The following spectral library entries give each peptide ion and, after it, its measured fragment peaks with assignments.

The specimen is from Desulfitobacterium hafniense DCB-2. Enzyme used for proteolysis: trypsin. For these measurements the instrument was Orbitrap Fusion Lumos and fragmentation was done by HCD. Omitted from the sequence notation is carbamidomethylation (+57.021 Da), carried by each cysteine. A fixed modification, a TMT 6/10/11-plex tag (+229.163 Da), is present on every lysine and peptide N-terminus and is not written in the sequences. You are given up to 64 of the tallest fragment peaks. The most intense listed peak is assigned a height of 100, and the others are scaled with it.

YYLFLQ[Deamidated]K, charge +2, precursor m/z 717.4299
120.081	4	immonium F
136.076	8	immonium Y
155.127	1	?
173.150	4	?
175.157	3	?
176.160	5	?
178.251	11	?
178.257	2	?
186.154	4	?
188.160	8	?
201.124	2	?
218.151	1	?
229.168	2	?
230.171	100	cleaved tag
230.178	5	?
233.166	2	internal LF-CO
249.161	4	internal YL-CO
261.161	4	internal LF
277.156	4	internal YL
299.140	2	?
313.245	2	?
327.135	2	?
329.184	1	?
331.256	2	?
365.241	26	a1
376.278	39	y1
393.236	44	b1
395.199	2	?
424.225	3	internal YLF
433.300	2	?
440.222	1	?
487.311	3	y2-H2O
489.363	6	?
505.321	22	y2
528.305	12	a2
556.266	1	?
556.300	45	b2
562.343	3	?
588.432	2	?
617.349	2	?
618.406	19	y3
641.389	8	a3
664.355	2	?
669.384	40	b3
699.464	7	?
760.424	2	?
765.474	27	y4
788.458	9	a4
796.481	1	?
816.454	33	b4
860.477	3	?
878.560	17	y5
901.542	2	a5
929.537	16	b5
1030.584	3	a6
1041.623	22	y6
1058.582	13	b6
1075.605	2	?
1076.594	4	?
1204.687	10	?
1258.711	2	?
1275.726	16	?
1276.724	24	?
1278.732	12	?
ID confidence: 99%

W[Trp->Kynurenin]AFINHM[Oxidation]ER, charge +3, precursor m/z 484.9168
110.072	37	immonium H
120.045	4	?
120.082	43	immonium F
146.061	5	?
173.151	4	?
174.056	8	?
175.120	27	y1
178.249	8	?
178.256	6	?
210.627	12	?
218.058	4	?
221.105	4	?
230.172	25	cleaved tag
235.084	8	?
247.198	25	?
248.645	9	?
252.111	10	internal NH
262.634	18	y4-CH4SO++
273.214	4	?
286.153	4	y2-H2O
293.624	4	?
294.633	5	y4++
296.678	9	?
302.629	23	?
304.163	16	y2
305.184	5	?
305.684	8	?
311.142	5	?
339.237	4	?
362.206	8	?
367.232	27	?
370.174	4	?
371.230	12	?
376.279	6	?
387.201	35	y3-CH4SO
420.247	40	b1
451.200	8	y3
457.908	8	?
458.242	15	?
463.289	21	a2
479.264	4	?
479.766	5	?
480.317	8	?
491.285	100	b2
524.260	30	y4-CH4SO
559.315	7	?
588.259	8	y4
609.359	8	?
610.359	27	a3
616.337	30	?
621.277	18	?
638.304	43	y5-CH4SO
638.354	73	b3
649.272	4	?
702.302	8	y5
723.402	12	?
723.445	4	a4
734.362	6	?
751.388	10	y6-CH4SO
751.439	15	b4
768.464	5	?
865.481	13	b5
881.430	4	?
969.493	4	y8-CH4SO
ID confidence: 90%